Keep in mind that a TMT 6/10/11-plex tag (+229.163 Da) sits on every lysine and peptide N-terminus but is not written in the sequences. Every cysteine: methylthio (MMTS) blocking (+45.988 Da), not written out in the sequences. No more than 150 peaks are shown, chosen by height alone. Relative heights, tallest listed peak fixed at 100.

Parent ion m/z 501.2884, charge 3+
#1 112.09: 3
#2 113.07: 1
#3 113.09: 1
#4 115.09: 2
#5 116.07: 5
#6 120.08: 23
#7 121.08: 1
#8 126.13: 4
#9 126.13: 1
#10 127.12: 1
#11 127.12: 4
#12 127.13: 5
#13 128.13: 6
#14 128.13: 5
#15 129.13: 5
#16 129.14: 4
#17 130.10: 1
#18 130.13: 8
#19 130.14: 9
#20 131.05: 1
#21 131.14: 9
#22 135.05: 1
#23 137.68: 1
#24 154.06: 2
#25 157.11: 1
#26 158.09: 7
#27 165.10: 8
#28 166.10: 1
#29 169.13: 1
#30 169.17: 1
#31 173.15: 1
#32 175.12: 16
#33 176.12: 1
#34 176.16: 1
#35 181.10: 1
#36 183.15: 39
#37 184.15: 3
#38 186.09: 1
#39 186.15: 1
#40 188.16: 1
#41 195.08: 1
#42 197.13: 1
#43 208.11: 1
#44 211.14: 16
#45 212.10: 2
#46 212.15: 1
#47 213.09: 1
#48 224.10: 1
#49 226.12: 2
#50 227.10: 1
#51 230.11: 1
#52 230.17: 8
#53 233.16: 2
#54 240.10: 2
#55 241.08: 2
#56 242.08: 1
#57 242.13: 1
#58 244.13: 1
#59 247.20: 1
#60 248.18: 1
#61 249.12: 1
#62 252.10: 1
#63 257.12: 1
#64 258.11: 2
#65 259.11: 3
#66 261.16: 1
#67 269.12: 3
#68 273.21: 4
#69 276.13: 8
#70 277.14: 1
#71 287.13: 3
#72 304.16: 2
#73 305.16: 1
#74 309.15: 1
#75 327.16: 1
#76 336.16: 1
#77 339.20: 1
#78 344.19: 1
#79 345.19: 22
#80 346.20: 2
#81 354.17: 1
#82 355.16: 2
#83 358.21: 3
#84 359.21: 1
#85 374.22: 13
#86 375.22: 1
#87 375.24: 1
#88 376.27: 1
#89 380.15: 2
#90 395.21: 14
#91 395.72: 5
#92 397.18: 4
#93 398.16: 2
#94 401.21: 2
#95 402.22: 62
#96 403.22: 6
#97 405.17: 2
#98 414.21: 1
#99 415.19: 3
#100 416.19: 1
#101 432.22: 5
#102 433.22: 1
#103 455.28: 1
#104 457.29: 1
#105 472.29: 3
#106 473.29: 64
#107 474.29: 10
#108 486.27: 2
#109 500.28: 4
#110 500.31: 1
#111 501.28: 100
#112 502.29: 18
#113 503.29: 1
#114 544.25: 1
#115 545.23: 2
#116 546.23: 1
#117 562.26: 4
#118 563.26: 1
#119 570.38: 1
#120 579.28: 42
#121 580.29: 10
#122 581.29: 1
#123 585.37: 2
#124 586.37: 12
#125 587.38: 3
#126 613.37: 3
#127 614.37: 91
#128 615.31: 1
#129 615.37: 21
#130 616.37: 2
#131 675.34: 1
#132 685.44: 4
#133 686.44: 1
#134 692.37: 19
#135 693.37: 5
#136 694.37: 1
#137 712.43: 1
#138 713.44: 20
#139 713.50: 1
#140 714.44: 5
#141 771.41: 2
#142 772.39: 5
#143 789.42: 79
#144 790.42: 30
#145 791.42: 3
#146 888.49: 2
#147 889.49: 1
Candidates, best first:
#1 DGVIVPIFQER (99%)
Chemical formula: C66[13C]4H113N16[15N]O19; Calculated mass: 1500.8503 Da; Precursor error: -4.6 ppm; Protein match: Tissue alpha-L-fucosidase (Fuca1, P17164); Protein positions: 340-350; Taxon: Rattus norvegicus; Neutral mass: 1500.843 Da
Labelled peaks: prec(3+) at 501.28, b(4) at 614.37, y(6) at 789.42, a(3) at 473.29, b(2) at 402.22, y(4) at 579.28, PI-28 internal at 183.15, y(6) isotope at 790.42, imm. F at 120.08, b(1) at 345.19, b(4) isotope at 615.37, b(5) at 713.44, y(5) at 692.37, y(1) at 175.12, PI internal at 211.14, y(6)(2+) at 395.21, a(2) at 374.22, a(4) at 586.37, y(4) isotope at 580.29, a(3) isotope at 474.29, reporter ion at 131.14, reporter ion at 130.14, reporter ion at 130.13, FQ internal at 276.13, whole tag at 230.17, y(1)-17 at 158.09, b(2) isotope at 403.22, reporter ion at 128.13, y(5) isotope at 693.37, y(3) at 432.22, reporter ion at 127.13, reporter ion at 128.13, b(5) isotope at 714.44, reporter ion at 129.13, y(6)-17 at 772.39, y(6)(2+) isotope at 395.72, a(5) at 685.44, y(4)-17 at 562.26, reporter ion at 129.14, reporter ion at 127.12, reporter ion at 126.13, y(2)-17 at 287.13, PIF internal at 358.21, a(4) isotope at 587.38, y(3)-17 at 415.19, imm. R-17 at 112.09, y(6) 2nd isotope at 791.42, PI-28 internal isotope at 184.15, y(7) at 888.49, y(2) at 304.16, QE-18 internal at 240.10, QE internal at 258.11, b(4) 2nd isotope at 616.37, IF-28 internal at 233.16, FQE internal at 405.17, b(1) isotope at 346.20, PIFQ internal at 486.27, y(6)-18 at 771.41, IF internal at 261.16, PI internal isotope at 212.15, y(5) 2nd isotope at 694.37, imm. F isotope at 121.08, y(4) 2nd isotope at 581.29, a(5) isotope at 686.44, y(3) isotope at 433.22, y(7) isotope at 889.49, y(4)-17 isotope at 563.26, y(3)-18 at 414.21, y(3)-17 isotope at 416.19, y(5)-17 at 675.34, FQ internal isotope at 277.14, QE-28 internal at 230.11, PIF internal isotope at 359.21, a(2) isotope at 375.22, VP internal at 197.13, y(1)-18 at 157.11, reporter ion at 126.13, VP-28 internal at 169.13, y(1) isotope at 176.12, reporter ion at 127.12, imm. R-17 isotope at 113.09

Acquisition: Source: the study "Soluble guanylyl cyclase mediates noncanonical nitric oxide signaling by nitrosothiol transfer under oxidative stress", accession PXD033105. Species listed for the study: Mus musculus and Rattus norvegicus. The proteins had been digested by trypsin. Recorded on Q Exactive HF.